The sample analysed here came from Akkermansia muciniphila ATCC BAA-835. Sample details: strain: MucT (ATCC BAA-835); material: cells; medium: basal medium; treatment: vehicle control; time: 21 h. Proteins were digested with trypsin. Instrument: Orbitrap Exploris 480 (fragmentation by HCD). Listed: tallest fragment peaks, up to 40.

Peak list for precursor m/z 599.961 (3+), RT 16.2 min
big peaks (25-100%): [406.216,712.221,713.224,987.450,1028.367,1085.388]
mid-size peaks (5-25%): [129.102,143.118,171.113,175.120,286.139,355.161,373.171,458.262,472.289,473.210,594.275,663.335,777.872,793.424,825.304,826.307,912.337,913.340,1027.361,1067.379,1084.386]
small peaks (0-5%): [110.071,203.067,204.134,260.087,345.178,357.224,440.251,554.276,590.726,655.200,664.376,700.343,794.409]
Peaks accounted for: 406.216 -> y6^2+, 987.450 -> b9, 473.210 -> b4, 663.335 -> y11^2+, 777.872 -> y13^2+, 175.120 -> y1, 700.343 -> b6, 554.276 -> y4
Interpretation: SRNDQVATDTRLYCR
Estimated confidence: 0.90
Chemical formula: C72H120N26O26S
Theoretical neutral mass: 1796.8588 Da
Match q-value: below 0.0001
Order not fixed by the main ion series: S1-R2, N3-D4, Q5-V6, A7-D9, T10-R11, L12-C14